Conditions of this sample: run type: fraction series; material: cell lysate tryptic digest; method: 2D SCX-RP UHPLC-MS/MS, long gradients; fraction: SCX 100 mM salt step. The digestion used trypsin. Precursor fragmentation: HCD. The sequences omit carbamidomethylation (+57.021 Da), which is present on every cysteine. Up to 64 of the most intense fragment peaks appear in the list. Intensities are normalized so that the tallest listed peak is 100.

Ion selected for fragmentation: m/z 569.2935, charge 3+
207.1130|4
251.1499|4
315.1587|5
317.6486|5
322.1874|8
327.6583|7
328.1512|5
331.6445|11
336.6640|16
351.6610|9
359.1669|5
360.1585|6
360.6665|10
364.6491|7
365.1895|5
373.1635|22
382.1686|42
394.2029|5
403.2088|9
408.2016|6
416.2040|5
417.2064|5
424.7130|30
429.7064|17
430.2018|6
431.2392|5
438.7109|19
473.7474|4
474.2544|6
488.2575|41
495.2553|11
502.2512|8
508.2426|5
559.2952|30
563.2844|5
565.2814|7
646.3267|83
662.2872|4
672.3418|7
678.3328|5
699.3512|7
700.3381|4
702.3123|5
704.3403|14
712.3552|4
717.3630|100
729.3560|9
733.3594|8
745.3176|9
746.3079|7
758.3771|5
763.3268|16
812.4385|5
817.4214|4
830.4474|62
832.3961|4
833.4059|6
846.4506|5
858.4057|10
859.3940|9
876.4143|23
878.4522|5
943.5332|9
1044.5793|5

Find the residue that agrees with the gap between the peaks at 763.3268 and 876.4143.
They sit 113.0875 apart, and that matches leucine or isoleucine (L/I) (residue mass 113.0841).

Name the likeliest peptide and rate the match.
(carb)-HALHCTILASAGQQR - 99%

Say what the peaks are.
251.1499,internal LH
322.1874,internal ALH
331.6445,b5++
365.1895,b3
373.1635,b6-H2O++
382.1686,b6++
429.7064,b7-H2O++
431.2392,y3
438.7109,b7++
474.2544,a4
488.2575,y4
495.2553,b8++
502.2512,b4
559.2952,y5
563.2844,precursor-H2O+++
565.2814,b10-H2O++
646.3267,y6
662.2872,b5
699.3512,y7-H2O
700.3381,y7-NH3
717.3630,y7
745.3176,b6-H2O
763.3268,b6
812.4385,y8-H2O
830.4474,y8
858.4057,b7-H2O
876.4143,b7
943.5332,y9
1044.5793,y10

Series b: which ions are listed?
b3, b4, b5, b6, b7 and b8.